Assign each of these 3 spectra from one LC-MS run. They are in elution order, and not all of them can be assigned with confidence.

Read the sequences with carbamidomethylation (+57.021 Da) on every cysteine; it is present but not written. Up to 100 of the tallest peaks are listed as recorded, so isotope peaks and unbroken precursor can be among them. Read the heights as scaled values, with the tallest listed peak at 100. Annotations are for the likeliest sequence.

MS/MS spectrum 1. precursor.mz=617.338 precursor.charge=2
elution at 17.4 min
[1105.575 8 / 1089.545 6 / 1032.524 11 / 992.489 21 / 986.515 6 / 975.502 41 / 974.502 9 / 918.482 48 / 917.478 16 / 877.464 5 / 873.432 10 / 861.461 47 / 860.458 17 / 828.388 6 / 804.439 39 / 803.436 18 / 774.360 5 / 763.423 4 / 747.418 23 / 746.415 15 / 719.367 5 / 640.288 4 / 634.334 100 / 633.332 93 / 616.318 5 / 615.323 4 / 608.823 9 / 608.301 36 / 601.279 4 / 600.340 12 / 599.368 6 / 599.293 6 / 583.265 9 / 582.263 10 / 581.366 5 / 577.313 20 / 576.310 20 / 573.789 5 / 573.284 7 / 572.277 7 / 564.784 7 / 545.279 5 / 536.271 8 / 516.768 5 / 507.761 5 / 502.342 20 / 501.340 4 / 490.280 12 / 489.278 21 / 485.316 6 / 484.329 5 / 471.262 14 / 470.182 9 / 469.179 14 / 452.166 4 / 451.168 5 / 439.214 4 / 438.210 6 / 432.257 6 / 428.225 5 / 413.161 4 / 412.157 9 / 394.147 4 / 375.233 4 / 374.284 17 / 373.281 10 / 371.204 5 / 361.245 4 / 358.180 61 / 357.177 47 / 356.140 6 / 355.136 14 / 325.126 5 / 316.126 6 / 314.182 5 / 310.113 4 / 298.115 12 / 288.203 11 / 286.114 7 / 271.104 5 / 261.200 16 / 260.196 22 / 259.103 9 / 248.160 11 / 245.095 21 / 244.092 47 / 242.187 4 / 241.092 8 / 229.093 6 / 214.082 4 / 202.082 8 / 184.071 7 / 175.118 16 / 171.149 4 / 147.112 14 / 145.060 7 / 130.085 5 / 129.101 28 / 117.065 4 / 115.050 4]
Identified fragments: y_1 +K 147.112 | y_2 +T 248.160 | y_3 +L 361.245 | y_7 763.423 | y_8 +N 877.464 | y_9 +N[Deamidated] 992.489 | y_10 +I 1105.575 | b_2 +KI 242.187 | b_4 +N[Deamidated]N 471.262 | b_7 +SSE 774.360 | b_8 +V 873.432 | b_9 +L 986.515 | y_1-H2O 129.101 | y_1-NH3 130.085 | parent-NH3(2+) 608.823
Candidate: KIN[Deamidated]NSSEVLTK
Confidence: 0.80
Could also be: KINN[Deamidated]SSEVLTK 0.10
The peaks do not settle the modification site.

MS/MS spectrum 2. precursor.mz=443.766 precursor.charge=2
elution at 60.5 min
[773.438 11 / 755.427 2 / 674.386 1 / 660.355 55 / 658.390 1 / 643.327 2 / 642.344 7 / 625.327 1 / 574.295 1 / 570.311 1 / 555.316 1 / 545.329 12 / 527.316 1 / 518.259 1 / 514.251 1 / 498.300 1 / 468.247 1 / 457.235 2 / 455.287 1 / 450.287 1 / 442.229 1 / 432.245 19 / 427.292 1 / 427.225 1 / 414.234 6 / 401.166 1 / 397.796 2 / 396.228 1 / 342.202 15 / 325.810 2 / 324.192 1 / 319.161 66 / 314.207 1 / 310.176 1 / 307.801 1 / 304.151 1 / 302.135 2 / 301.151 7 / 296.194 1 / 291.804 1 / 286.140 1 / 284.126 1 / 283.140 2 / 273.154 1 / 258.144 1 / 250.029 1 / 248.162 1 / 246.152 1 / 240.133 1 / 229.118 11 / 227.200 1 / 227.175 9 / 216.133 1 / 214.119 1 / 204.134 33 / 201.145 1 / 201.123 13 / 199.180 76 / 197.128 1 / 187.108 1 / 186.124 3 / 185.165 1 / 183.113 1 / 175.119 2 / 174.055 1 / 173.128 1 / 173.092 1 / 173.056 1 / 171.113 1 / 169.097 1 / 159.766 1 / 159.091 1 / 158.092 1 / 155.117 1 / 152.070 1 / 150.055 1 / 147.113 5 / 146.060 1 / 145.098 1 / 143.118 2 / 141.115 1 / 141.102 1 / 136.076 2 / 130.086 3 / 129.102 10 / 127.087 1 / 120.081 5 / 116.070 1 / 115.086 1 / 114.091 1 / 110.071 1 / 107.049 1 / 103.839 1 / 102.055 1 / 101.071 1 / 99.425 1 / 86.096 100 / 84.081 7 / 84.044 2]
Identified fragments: y_1 +K 147.113 | y_2 +G 204.134 | y_3 +N[Deamidated] 319.161 | y_4 +I 432.245 | y_5 +L 545.329 | y_6 +D 660.355 | y_7 +I 773.438 | b_2 +LI 227.175 | b_3 +D 342.202 | b_4 +L 455.287 | y_1-H2O 129.102 | y_1-NH3 130.086 | y_2-H2O 186.124 | y_2-NH3 187.108 | y_3-H2O 301.151 | y_3-NH3 302.135 | y_4-H2O 414.234 | y_6-H2O 642.344 | y_6-NH3 643.327 | y_7-H2O 755.427 | b_3-H2O 324.192 | a_2 199.180 | a_3 314.207 | a_4 427.292 | internal N[Deamidated]G 173.056 | internal ID-CO 201.123 | internal ID 229.118 | internal IN[Deamidated]G 286.140 | immonium K-NH3 84.081 | immonium L/I 86.096
Candidate: LIDLIN[Deamidated]GK
Confidence: 0.35
Could also be: LIDIIN[Deamidated]GK 0.30; ILDIIN[Deamidated]GK 0.30
Leucine and isoleucine cannot be told apart here.

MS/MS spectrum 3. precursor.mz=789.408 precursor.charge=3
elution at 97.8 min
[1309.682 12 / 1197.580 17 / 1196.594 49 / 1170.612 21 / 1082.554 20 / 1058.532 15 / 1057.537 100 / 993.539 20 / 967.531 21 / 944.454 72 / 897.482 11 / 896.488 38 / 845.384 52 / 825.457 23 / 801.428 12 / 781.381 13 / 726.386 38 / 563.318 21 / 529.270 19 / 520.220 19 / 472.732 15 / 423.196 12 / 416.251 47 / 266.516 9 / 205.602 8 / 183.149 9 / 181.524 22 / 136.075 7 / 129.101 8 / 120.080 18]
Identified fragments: y_4 416.251 | y_5 +F 563.318 | y_6 +Y 726.386 | y_7 +V 825.457 | y_8 +A 896.488 | y_9 +A 967.531 | y_10 +N[Deamidated] 1082.554 | y_11 +N 1196.594 | y_12 +I 1309.682 | b_4 520.220 | b_7 +PLD 845.384 | b_7(2+) 423.196 | b_8 +V 944.454 | b_8(2+) 472.732 | b_9 +L 1057.537 | b_9(2+) 529.270 | b_10 +I 1170.612 | y_1-H2O 129.101 | b_7-CH4SO 781.381 | b_9-CH4SO 993.539 | immonium F 120.080 | immonium Y 136.075 | b_9 isotope 1058.532
Candidate: RSEM[Oxidation]PLDVLINN[Deamidated]AAVYFPTAK
Confidence: 0.90
Could also be: RSEM[Oxidation]PLDVLIN[Deamidated]NAAVYFPTAK 0.05
The peaks do not settle the modification site.

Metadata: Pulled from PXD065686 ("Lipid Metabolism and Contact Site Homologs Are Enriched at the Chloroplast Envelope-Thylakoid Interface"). Origin (species): Lathyrus oleraceus. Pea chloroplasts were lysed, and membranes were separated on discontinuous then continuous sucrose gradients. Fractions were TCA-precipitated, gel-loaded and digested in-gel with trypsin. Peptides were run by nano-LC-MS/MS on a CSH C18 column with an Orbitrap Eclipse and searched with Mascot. Conditions of this sample: material: chloroplast membrane fraction; extract: sucrose gradient membrane fraction, in-gel tryptic digest. Protein digestion was performed with trypsin. The instrument was Orbitrap Eclipse.